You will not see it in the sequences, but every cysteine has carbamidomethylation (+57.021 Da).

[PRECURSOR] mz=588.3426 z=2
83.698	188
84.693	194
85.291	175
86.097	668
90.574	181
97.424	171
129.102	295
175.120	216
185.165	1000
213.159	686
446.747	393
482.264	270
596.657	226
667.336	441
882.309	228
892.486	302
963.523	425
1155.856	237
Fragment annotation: 175.120: y1 +R, 667.336: y5, 892.486: y7 +PK, 446.747: y7++, 963.523: y8 +A, 482.264: y8++, 213.159: b2 +LV, 185.165: a2, 86.097: Imm-L/I
Peptide matches:
1. LVAPKLEYSR (90%)
PTMs: none | Chemical formula: C54H90N14O15 | Mass error: -0.3 ppm | Matched intensity: 70% | Protein match: Putative creatinase (pepQ, A0A060HJK0)

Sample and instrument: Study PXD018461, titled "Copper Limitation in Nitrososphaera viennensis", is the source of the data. Sampled organism(s): Nitrososphaera viennensis EN76. Sample details: strain: EN76; material: cells; treatment: copper limitation (TETA chelator); time: 13 days; extract: TRIzol protein extract. Digested with trypsin. Instrument used: Q Exactive Plus. Where isotope peaks gave a fragment's charge, it was converted to its singly charged m/z.